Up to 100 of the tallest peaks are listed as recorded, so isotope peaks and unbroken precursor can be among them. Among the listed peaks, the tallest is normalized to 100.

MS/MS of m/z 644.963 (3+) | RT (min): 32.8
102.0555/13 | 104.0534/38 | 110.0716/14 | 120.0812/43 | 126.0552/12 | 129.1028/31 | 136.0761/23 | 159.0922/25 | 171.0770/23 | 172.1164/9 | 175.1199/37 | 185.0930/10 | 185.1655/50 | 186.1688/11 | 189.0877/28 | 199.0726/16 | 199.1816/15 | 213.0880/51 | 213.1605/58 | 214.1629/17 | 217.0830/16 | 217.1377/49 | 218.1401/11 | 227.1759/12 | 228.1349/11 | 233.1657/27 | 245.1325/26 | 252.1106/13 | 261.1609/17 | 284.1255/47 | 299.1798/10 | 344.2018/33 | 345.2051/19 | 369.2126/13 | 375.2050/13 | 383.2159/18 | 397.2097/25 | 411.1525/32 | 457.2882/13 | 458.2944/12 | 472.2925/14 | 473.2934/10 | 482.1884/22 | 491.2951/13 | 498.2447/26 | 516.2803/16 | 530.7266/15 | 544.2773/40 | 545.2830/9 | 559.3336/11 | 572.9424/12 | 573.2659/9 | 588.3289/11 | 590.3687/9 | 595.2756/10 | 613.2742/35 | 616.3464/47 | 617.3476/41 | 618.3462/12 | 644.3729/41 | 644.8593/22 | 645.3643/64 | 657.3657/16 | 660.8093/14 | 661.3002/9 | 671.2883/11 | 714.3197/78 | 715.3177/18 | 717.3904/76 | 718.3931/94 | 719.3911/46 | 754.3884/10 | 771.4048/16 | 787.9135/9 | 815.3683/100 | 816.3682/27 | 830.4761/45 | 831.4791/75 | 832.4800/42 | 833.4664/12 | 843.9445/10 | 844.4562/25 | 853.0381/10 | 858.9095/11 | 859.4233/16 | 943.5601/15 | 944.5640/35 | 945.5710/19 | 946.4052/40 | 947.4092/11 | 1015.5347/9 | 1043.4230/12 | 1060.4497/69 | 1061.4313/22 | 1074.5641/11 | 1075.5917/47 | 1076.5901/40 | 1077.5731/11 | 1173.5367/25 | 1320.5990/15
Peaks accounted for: 175.1199 [y1 +R] | 383.2159 [y3 +AH] | 498.2447 [y4 +D] | 714.3197 [y6 +TD] | 815.3683 [y7 +T] | 946.4052 [y8 +M] | 1060.4497 [y9 +N] | 530.7266 [y9²⁺] | 1173.5367 [y10 +I] | 660.8093 [y11²⁺ +F] | 858.9095 [y15²⁺] | 572.9424 [y15³⁺] | 217.0830 [b2 +ES] | 1043.4230 [y9-NH3] | 199.0726 [b2-H2O] | 411.1525 [b4-H2O] | 482.1884 [b5-H2O] | 595.2756 [b6-H2O] | 102.0555 [a1] | 189.0877 [a2] | 284.1255 [int. PDA] | 375.2050 [int. FIN] | 397.2097 [int. PDAL] | 544.2773 [int. PDALF] | 657.3657 [int. PDALFI] | 104.0534 [immonium M] | 110.0716 [immonium H] | 120.0812 [immonium F] | 545.2830 [int. PDALF 13C] | 715.3177 [y6 13C] | 816.3682 [y7 13C] | 947.4092 [y8 13C]
First choice: ESPDALFINMTTDDAHR, probability 0.99
Elemental formula: C81H125N23O30S
Monoisotopic mass: 1931.8683 Da
Share of listed intensity explained: 35%
Cleavages seen: 10 of 16
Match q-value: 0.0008
Measured neutral mass: 1931.867 Da
Cleavage: one end was not made by the enzyme
Residues whose order the peaks leave open: E1-S2, P3-L6, T12-D13, A15-H16

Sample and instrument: The study covers Nitratidesulfovibrio vulgaris str. Hildenborough and Methanococcus maripaludis S2. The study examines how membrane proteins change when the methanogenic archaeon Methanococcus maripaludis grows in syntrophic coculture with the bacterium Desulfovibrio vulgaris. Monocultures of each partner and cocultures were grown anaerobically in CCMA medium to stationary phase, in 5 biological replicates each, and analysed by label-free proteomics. Digestion was done with trypsin. The instrument in this experiment was Orbitrap Exploris 480; ions were fragmented by HCD.